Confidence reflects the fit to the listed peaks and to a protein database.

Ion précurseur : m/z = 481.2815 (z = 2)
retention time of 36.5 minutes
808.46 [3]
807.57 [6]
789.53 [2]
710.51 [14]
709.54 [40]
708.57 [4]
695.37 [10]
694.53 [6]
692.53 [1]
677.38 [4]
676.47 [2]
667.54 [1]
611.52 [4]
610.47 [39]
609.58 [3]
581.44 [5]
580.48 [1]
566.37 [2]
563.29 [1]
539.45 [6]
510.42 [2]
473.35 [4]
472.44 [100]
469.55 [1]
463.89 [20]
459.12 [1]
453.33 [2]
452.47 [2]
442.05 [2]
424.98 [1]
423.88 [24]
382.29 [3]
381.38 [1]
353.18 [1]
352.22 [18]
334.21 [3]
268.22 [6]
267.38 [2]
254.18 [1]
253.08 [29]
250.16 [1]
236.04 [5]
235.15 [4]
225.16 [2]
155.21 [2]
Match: DHVASALIK[Label:13C(6)15N(2)]
Conf.: 99%
Modifications: a heavy SILAC label on K9 | Precursor error: +0.1 ppm | Share of listed intensity explained: 79% | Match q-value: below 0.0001 | Source protein: 5-methyltetrahydropteroyltriglutamate--homocysteine methyltransferase (metE, A6QE38) | Residues: 104-112 | Neutral mass: 960.548 Da | Order taken from the database: S5-A6
Identified fragments: 268.22 -> y2 | 539.45 -> y5 | 610.47 -> y6 | 709.54 -> y7 | 423.88 -> y8^2 | 253.08 -> b2 | 352.22 -> b3 | 581.44 -> b6 | 694.53 -> b7 | 807.57 -> b8 | 235.15 -> b2-H2O | 334.21 -> b3-H2O | 225.16 -> a2 | 472.44 -> precursor-H2O^2 | 353.18 -> b3 M+1 | 611.52 -> y6 M+1 | 710.51 -> y7 M+1 | 808.46 -> b8 M+1

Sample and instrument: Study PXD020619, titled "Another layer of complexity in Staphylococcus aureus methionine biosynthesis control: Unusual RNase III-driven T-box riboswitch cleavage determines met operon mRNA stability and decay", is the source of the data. The sample originates from Staphylococcus aureus subsp. aureus str. Newman. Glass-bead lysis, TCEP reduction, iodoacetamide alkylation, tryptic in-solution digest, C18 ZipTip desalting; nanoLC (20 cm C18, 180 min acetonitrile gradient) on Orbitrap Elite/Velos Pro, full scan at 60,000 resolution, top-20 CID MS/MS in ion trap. Protease used: trypsin. MS2 fragmentation method: CID. Fragment masses are of low resolution, good to about 0.5 m/z.